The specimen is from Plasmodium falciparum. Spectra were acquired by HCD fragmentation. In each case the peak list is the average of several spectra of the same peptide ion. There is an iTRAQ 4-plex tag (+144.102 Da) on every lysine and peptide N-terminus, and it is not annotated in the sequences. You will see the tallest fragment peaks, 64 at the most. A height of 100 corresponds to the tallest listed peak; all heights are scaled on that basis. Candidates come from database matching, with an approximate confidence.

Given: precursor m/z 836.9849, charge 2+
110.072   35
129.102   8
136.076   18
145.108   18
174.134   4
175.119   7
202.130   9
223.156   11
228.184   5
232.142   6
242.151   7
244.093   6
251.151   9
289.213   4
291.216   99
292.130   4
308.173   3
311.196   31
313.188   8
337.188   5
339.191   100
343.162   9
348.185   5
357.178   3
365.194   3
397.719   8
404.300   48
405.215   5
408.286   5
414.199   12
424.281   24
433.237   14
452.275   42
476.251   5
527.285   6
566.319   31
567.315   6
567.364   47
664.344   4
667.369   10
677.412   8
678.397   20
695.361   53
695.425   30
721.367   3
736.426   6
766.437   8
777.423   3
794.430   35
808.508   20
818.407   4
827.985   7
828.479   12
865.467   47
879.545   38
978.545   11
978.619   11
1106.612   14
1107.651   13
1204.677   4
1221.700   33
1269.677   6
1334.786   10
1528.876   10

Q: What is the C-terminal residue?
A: Lysine (K)

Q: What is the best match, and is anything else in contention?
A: GHINEVAIQYIK 99%

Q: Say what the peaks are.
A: 291.22 [y(1)], 404.30 [y(2)], 567.36 [y(3)], 695.43 [y(4)], 808.51 [y(5)], 879.55 [y(6)], 978.62 [y(7)], 1107.65 [y(8)], 1221.70 [y(9)], 1334.79 [y(10)], 736.43 [y(11)^2], 202.13 [b(1)], 339.19 [b(2)], 452.28 [b(3)], 566.32 [b(4)], 695.36 [b(5)], 794.43 [b(6)], 397.72 [b(6)^2], 865.47 [b(7)], 433.24 [b(7)^2], 978.55 [b(8)], 1106.61 [b(9)], 1269.68 [b(10)], 677.41 [y(4)-18], 678.40 [y(4)-17], 1204.68 [y(9)-17], 174.13 [a(1)], 311.20 [a(2)], 424.28 [a(3)], 667.37 [a(5)], 766.44 [a(6)], 827.99 [p-18^2], 828.48 [p-17^2], 223.16 [int HI-28], 242.15 [int IQ], 244.09 [int NE], 251.15 [int HI], 292.13 [int QY], 313.19 [int AIQ], 343.16 [int NEV], 357.18 [int INE], 365.19 [int HIN], 405.22 [int IQY], 414.20 [int NEVA], 476.25 [int AIQY], 110.07 [imm(H)], 136.08 [imm(Y)], 145.11 [cleaved tag], 567.32 [b(4) M+1]